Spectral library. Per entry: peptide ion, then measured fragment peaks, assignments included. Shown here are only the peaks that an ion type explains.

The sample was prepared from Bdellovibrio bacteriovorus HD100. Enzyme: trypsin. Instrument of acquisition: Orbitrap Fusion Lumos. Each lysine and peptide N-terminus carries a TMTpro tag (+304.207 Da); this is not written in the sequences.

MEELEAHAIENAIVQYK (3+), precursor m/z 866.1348
1) mz 110.07 intens 35 (immonium H)
2) mz 451.32 intens 41 (y(1)+)
3) mz 572.78 intens 83 (b(7)++)
4) mz 608.30 intens 100 (b(8)++)
5) mz 614.38 intens 45 (y(2)+)
6) mz 664.84 intens 44 (b(9)++)
7) mz 694.34 intens 26 (b(3)+)
8) mz 742.44 intens 36 (y(3)+)
9) mz 786.39 intens 26 (b(11)++)
10) mz 807.42 intens 17 (b(4)+)
11) mz 821.91 intens 49 (b(12)++)
12) mz 841.50 intens 72 (y(4)+)
13) mz 936.47 intens 33 (b(5)+)
14) mz 1007.50 intens 59 (b(6)+)
Match probability: 99%

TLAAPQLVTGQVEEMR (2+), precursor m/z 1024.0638
1) mz 305.22 intens 8 (cleaved tag)
2) mz 306.16 intens 11 (y(2)+)
3) mz 406.26 intens 29 (b(1)+)
4) mz 435.20 intens 11 (y(3)+)
5) mz 491.35 intens 6 (a(2)+)
6) mz 519.35 intens 36 (b(2)+)
7) mz 590.38 intens 59 (b(3)+)
8) mz 633.42 intens 9 (a(4)+)
9) mz 661.42 intens 71 (b(4)+)
10) mz 848.39 intens 9 (y(7)+)
11) mz 886.53 intens 9 (b(6)+)
12) mz 949.44 intens 14 (y(8)+)
13) mz 999.61 intens 7 (b(7)+)
14) mz 1015.05 intens 10 (parent-H2O++)
15) mz 1048.51 intens 9 (y(9)+)
16) mz 1098.68 intens 6 (b(8)+)
17) mz 1161.60 intens 8 (y(10)+)
18) mz 1386.70 intens 100 (y(12)+)
19) mz 1457.73 intens 34 (y(13)+)
20) mz 1528.78 intens 27 (y(14)+)
21) mz 1641.86 intens 18 (y(15)+)
Match probability: 99%

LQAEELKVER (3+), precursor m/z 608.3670
1) mz 175.12 intens 100 (y(1)+)
2) mz 305.21 intens 59 (cleaved tag)
3) mz 418.30 intens 58 (b(1)+)
4) mz 474.81 intens 32 (y(5)++)
5) mz 539.33 intens 42 (y(6)++)
6) mz 546.35 intens 39 (b(2)+)
7) mz 617.39 intens 39 (b(3)+)
8) mz 703.40 intens 41 (y(9)++)
9) mz 710.93 intens 61 (b(7)++)
10) mz 746.43 intens 40 (b(4)+)
11) mz 875.48 intens 56 (b(5)+)
12) mz 1206.70 intens 35 (y(7)+)
13) mz 1277.73 intens 49 (y(8)+)
14) mz 1405.80 intens 41 (y(9)+)
Match probability: 99%

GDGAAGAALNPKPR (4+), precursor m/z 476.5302
1) mz 200.10 intens 10 (int(GAA))
2) mz 305.21 intens 32 (cleaved tag)
3) mz 401.27 intens 32 (y(4)++)
4) mz 458.29 intens 28 (y(5)++)
5) mz 514.83 intens 27 (y(6)++)
6) mz 534.28 intens 90 (b(3)+)
7) mz 550.35 intens 46 (y(7)++)
8) mz 577.32 intens 30 (a(4)+)
9) mz 585.87 intens 21 (y(8)++)
10) mz 605.32 intens 100 (b(4)+)
11) mz 614.38 intens 61 (y(9)++)
12) mz 649.90 intens 19 (y(10)++)
13) mz 733.38 intens 15 (b(6)+)
14) mz 801.53 intens 10 (y(4)+)
Match probability: 99%